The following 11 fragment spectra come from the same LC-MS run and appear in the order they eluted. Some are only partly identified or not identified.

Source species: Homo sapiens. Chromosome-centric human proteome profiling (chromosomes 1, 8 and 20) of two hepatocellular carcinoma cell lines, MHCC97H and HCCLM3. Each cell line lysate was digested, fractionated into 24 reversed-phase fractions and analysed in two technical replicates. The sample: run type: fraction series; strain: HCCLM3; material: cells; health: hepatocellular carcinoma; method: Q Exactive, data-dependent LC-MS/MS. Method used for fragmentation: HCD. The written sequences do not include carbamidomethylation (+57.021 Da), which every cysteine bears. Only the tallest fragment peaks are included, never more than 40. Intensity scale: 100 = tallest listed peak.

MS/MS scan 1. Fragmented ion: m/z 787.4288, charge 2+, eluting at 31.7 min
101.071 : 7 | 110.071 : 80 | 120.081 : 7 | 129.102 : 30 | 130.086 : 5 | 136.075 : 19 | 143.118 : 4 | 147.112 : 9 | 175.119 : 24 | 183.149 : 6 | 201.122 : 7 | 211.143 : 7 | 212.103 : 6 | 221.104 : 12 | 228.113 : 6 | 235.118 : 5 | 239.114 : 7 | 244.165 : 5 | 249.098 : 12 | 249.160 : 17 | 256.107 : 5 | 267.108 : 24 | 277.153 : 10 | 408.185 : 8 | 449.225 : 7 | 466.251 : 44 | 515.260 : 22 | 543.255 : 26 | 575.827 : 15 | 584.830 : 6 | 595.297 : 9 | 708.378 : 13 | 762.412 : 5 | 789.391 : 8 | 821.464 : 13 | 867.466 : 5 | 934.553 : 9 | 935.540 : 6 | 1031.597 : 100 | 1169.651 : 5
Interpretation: YLEHPLLLEPGHR
How sure: high
Also possible: none
Modified residues: none
Elemental formula: C73H112N20O19
Precursor mass error: +1.1 ppm
From protein: Tubulin--tyrosine ligase (TTL, Q8NG68)
Organism: Homo sapiens
Identified fragments:
imm(H) 110.071
imm(Y) 136.075
y1 175.119
int. PL-CO 183.149
int. PL 211.143
int. HP 235.118
int. EH-CO 239.114
int. EH-H2O 249.098
a2 249.160
int. EH 267.108
b2 277.153
y4-NH3 449.225
y4 466.251
a4 515.260
b4 543.255
y10-H2O 2+ 575.827
y10 2+ 584.830
y5 595.297
y6 708.378
y7 821.464
y8 934.553
y9 1031.597

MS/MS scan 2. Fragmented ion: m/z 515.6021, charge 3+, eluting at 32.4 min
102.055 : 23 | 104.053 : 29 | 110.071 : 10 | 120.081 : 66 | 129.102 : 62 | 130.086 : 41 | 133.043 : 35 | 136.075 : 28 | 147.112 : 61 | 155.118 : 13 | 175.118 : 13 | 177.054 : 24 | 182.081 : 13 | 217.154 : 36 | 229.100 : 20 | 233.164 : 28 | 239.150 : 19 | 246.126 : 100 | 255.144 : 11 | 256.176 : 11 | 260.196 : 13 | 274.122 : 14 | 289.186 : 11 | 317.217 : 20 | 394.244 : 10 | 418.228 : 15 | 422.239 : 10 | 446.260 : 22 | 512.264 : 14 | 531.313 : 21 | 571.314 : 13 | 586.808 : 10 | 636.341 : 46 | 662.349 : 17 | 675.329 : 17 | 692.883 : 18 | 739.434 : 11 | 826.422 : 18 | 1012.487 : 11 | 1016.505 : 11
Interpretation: CLVRPLMNDEGLK
How sure: high
Also possible: none
Modified residues: only the fixed ones
Elemental formula: C65H113N19O20S2
Precursor mass error: -0.4 ppm
From protein: Aldehyde dehydrogenase, dimeric NADP-preferring (ALDH3A1, P30838)
Organism: Homo sapiens
Identified fragments:
imm(E) 102.055
imm(M) 104.053
y1-H2O 129.102
y1-NH3 130.086
a1 133.043
y1 147.112
a2 246.126
int. VR 256.176
y2 260.196
b2 274.122
y3 317.217
y4 446.260
b4-NH3 512.264
y10 2+ 586.808
y11 2+ 636.341
y6 675.329
y12 2+ 692.883
y9 1016.505

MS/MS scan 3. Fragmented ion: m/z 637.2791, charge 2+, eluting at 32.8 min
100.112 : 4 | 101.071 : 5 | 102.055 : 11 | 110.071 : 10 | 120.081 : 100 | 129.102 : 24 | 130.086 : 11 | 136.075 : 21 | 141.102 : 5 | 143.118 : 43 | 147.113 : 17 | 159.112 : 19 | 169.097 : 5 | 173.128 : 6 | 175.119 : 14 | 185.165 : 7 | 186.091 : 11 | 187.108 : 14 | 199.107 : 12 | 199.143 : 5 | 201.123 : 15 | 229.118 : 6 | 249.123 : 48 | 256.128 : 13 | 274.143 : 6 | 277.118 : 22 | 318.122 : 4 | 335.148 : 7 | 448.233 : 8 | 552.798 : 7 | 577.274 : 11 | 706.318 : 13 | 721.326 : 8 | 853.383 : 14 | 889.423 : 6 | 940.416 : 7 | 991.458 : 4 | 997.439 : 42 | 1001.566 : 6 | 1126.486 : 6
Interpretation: FEGSFEELCR
How sure: high
Also possible: none
Modified residues: only the fixed ones
Elemental formula: C55H80N14O19S
Precursor mass error: -0.7 ppm
From protein: Long-chain-fatty-acid--CoA ligase 1 (ACSL1, P33121)
Organism: Homo sapiens
Identified fragments:
imm(E) 102.055
imm(F) 120.081
y1 175.119
a2 249.123
b2 277.118
y2-NH3 318.122
y2 335.148
y3 448.233
y4 577.274
y5 706.318
y6 853.383
y7 940.416
y8 997.439
y9 1126.486

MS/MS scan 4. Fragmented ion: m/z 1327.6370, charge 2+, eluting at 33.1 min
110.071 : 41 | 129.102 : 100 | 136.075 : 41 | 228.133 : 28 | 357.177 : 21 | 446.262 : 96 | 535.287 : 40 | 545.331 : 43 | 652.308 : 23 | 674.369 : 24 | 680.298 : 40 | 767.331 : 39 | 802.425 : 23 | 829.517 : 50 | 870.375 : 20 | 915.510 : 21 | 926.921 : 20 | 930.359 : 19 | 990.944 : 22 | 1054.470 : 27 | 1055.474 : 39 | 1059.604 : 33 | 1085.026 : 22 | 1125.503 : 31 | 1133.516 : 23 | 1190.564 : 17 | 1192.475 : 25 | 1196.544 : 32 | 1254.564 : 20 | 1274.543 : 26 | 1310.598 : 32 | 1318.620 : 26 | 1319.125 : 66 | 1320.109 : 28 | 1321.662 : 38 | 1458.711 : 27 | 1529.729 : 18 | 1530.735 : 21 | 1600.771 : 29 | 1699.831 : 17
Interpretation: NLEEGHSSTVAAHYNELQEVGLEK
How sure: high
Also possible: none
Modified residues: none
Elemental formula: C113H176N32O42
Precursor mass error: -1.0 ppm
From protein: mRNA cap guanine-N(7) methyltransferase (RNMT, O43148)
Organism: Homo sapiens
Identified fragments:
imm(H) 110.071
y1-H2O 129.102
imm(Y) 136.075
b2 228.133
b3 357.177
y4 446.262
y5 545.331
y6 674.369
b6 680.298
b7 767.331
y7 802.425
b16 2+ 870.375
y8 915.510
b17 2+ 926.921
b18 2+ 990.944
b10 1054.470
b19 2+ 1055.474
y20 2+ 1085.026
b11 1125.503
b21 2+ 1133.516
b12 1196.544
b23 2+ 1254.564
p-H2O 2+ 1318.620
p-NH3 2+ 1319.125
y11 1321.662
y12 1458.711
y13 1529.729
y13 M+1 1530.735
y14 1600.771
y15 1699.831

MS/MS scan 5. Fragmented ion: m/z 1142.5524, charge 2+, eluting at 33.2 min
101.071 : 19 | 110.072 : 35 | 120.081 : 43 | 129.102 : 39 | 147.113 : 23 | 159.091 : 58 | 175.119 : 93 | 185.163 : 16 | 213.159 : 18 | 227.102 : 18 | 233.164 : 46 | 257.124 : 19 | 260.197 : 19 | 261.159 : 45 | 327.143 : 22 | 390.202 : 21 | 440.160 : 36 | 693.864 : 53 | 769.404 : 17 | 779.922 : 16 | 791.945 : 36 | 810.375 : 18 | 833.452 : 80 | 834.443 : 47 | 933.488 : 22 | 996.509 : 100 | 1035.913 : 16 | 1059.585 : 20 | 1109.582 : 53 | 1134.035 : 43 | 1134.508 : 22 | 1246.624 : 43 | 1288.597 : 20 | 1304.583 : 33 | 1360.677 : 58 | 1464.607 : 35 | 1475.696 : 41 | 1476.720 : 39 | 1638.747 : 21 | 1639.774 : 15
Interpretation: FIEAGQYN(+0.98)NHLYGTSVQSVR
How sure: medium
Also possible: FIEAGQ(+0.98)YNNHLYGTSVQSVR - very low
These differ only in where the modification sits.
From protein: Disks large homolog 1 (DLG1, Q12959)
Organism: Homo sapiens
Identified fragments, assuming the first:
imm(Q) 101.071
imm(H) 110.072
imm(F) 120.081
y1 175.119
a2 233.164
int. AGQ 257.124
b2 261.159
b3 390.202
y8 833.452
y9 996.509
y10 1109.582
p-NH3 2+ 1134.035
b11 1288.597
y12 1360.677
y13 1475.696

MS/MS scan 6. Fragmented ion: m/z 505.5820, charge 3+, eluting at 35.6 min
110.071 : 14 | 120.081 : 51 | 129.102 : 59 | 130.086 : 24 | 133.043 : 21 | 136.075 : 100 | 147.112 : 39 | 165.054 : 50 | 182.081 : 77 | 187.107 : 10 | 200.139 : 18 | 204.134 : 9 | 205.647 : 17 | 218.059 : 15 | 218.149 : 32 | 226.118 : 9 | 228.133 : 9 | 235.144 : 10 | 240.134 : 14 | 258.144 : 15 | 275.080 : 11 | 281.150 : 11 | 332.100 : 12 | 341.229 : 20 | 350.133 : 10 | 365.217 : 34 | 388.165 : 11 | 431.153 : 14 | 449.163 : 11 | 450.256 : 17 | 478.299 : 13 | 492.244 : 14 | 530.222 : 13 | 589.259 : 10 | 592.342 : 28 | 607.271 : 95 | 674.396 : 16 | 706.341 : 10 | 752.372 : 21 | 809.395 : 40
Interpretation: KESFDVGCNLFAK
How sure: high
Also possible: none
Modified residues: only the fixed ones
Elemental formula: C67H103N17O21S
Precursor mass error: +0.4 ppm
From protein: Chloride intracellular channel protein 2 (CLIC2, O15247)
Organism: Homo sapiens
Identified fragments:
imm(F) 120.081
y1-H2O 129.102
y1-NH3 130.086
imm(C(cam)) 133.043
y1 147.112
y2-H2O 200.139
int. GC 218.059
y2 218.149
int. NL 228.133
b2-H2O 240.134
b2 258.144
int. CN 275.080
int. GCN 332.100
int. SFD 350.133
y3 365.217
int. CNL 388.165
y4 478.299
b4 492.244
b5-H2O 589.259
y5 592.342
b5 607.271
b6 706.341
y6 752.372
y7 809.395

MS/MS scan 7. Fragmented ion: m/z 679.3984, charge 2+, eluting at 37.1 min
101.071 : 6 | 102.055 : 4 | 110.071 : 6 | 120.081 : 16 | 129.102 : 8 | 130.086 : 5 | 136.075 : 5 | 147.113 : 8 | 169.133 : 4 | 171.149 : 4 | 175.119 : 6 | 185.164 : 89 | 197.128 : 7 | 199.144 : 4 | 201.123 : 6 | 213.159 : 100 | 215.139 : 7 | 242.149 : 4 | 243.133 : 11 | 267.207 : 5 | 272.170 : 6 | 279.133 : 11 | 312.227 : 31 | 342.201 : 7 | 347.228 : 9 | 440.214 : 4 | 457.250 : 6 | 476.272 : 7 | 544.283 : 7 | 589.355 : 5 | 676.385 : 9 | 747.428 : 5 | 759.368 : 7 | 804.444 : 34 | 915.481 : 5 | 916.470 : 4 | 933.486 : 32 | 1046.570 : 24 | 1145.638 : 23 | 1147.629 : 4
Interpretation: IVVLEGASLETVK
How sure: high
Also possible: none
Modified residues: none
Elemental formula: C61H108N14O20
Precursor mass error: -3.1 ppm
From protein: Ribosomal RNA small subunit methyltransferase NEP1 (EMG1, Q92979)
Organism: Homo sapiens
Identified fragments:
imm(E) 102.055
y1-H2O 129.102
y1-NH3 130.086
y1 147.113
int. VV-CO 171.149
a2 185.164
int. VV 199.144
int. SL 201.123
b2 213.159
int. LE-CO 215.139
int. LE 243.133
b3 312.227
int. VLE 342.201
y3 347.228
y4 476.272
y5 589.355
y6 676.385
y7 747.428
y8 804.444
y9-H2O 915.481
y9 933.486
y10 1046.570
y11 1145.638

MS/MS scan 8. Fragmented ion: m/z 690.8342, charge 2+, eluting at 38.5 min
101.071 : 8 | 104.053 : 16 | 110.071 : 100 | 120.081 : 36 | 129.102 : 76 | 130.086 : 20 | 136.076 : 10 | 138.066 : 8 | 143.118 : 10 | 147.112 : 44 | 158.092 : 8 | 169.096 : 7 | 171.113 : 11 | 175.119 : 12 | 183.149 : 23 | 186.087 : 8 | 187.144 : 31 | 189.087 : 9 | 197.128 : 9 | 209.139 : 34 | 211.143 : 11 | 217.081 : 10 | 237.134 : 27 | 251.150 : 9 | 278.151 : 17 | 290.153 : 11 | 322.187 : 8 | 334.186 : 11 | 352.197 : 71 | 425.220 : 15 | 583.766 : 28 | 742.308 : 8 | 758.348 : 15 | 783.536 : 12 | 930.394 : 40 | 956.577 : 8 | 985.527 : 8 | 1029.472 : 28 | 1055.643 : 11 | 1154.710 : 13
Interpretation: TLHVGDGFEFMK
How sure: high
Also possible: none
Modified residues: none
Elemental formula: C63H93N15O18S
Precursor mass error: -0.4 ppm
From protein: Spermidine synthase (SRM, P19623)
Organism: Homo sapiens
Identified fragments:
imm(M) 104.053
imm(H) 110.071
imm(F) 120.081
y1-H2O 129.102
y1-NH3 130.086
y1 147.112
a2 187.144
b2-H2O 197.128
int. HV-CO 209.139
int. HV 237.134
int. LH 251.150
y2 278.151
b3-H2O 334.186
b3 352.197
y3 425.220
y10 2+ 583.766
y6 758.348
y8 930.394
y9 1029.472

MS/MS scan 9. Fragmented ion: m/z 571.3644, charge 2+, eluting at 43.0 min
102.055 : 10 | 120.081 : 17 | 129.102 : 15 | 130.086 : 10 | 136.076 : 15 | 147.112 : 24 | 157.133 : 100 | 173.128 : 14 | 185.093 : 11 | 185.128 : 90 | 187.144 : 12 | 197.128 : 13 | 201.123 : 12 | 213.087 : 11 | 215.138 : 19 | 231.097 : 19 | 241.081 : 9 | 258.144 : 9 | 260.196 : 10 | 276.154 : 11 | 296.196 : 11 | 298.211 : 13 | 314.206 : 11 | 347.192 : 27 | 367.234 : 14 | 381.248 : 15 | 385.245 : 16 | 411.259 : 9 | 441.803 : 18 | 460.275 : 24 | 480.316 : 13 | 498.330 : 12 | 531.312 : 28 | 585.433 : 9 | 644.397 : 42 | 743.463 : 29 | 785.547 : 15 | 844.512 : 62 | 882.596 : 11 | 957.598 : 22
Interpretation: ALITVLALAEK
How sure: high
Also possible: none
Modified residues: none
Elemental formula: C53H96N12O15
Precursor mass error: +2.1 ppm
From protein: HEAT repeat-containing protein 1 (HEATR1, Q9H583)
Organism: Homo sapiens
Identified fragments:
imm(E) 102.055
y1-H2O 129.102
y1-NH3 130.086
y1 147.112
a2 157.133
int. TV-CO 173.128
b2 185.128
int. IT-CO 187.144
int. IT-H2O 197.128
int. TV 201.123
int. IT 215.138
y2-H2O 258.144
y2 276.154
int. ITV-H2O 296.196
b3 298.211
int. ITV 314.206
y3 347.192
b4-H2O 381.248
int. TVLA 385.245
y4 460.275
b5-H2O 480.316
b5 498.330
y5 531.312
y6 644.397
y7 743.463
y8 844.512
y9 957.598

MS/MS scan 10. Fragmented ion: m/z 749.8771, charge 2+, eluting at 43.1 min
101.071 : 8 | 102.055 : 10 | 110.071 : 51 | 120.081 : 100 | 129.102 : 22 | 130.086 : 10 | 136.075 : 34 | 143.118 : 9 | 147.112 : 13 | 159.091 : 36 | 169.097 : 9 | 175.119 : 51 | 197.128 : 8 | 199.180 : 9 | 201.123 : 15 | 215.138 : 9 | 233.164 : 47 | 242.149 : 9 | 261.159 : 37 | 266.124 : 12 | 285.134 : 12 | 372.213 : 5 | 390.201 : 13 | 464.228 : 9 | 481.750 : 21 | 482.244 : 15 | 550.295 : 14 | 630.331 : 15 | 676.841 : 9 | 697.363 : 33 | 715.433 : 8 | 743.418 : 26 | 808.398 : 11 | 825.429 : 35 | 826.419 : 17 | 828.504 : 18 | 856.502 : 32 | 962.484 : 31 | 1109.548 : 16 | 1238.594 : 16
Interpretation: FLEFHQFFLDR
How sure: high
Also possible: none
Modified residues: none
Elemental formula: C74H99N17O17
Precursor mass error: -0.6 ppm
From protein: Rho guanine nucleotide exchange factor 12 (ARHGEF12, Q9NZN5)
Organism: Homo sapiens
Identified fragments:
imm(Q) 101.071
imm(E) 102.055
imm(H) 110.071
imm(F) 120.081
y1 175.119
a2 233.164
b2 261.159
int. HQ 266.124
int. FH 285.134
b3 390.201
y7 2+ 481.750
y4 550.295
y5 697.363
y6-NH3 808.398
y6 825.429
y7 962.484
y8 1109.548
y9 1238.594

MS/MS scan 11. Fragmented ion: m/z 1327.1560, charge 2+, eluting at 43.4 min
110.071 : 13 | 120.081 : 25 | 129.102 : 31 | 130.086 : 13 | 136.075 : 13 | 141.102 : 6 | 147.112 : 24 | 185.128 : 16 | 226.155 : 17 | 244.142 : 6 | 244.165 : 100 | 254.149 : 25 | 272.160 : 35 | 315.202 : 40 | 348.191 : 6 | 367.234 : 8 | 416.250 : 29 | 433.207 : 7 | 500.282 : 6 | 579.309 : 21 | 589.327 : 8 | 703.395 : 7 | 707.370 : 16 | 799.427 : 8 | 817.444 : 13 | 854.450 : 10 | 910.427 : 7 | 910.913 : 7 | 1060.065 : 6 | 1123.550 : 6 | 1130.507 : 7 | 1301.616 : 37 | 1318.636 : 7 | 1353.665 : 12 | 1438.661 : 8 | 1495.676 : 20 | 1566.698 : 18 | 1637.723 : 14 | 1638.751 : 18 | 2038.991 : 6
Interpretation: LASLFGLDQAAAGHGNEFFQYTAPK
How sure: high
Also possible: none
Modified residues: none
Elemental formula: C122H177N31O36
Precursor mass error: +0.1 ppm
From protein: FK506-binding protein 15 (FKBP15, Q5T1M5)
Organism: Homo sapiens
Identified fragments:
imm(H) 110.071
imm(F) 120.081
y1-H2O 129.102
y1-NH3 130.086
imm(Y) 136.075
y1 147.112
b2 185.128
y2-H2O 226.155
y2 244.165
b3-H2O 254.149
b3 272.160
y3 315.202
int. SLF 348.191
b4-H2O 367.234
y4 416.250
int. FGLD 433.207
y5 579.309
b6 589.327
y6 707.370
b8-H2O 799.427
b8 817.444
y17-NH3 2+ 910.427
y11 1301.616
p-NH3 2+ 1318.636
y12 1438.661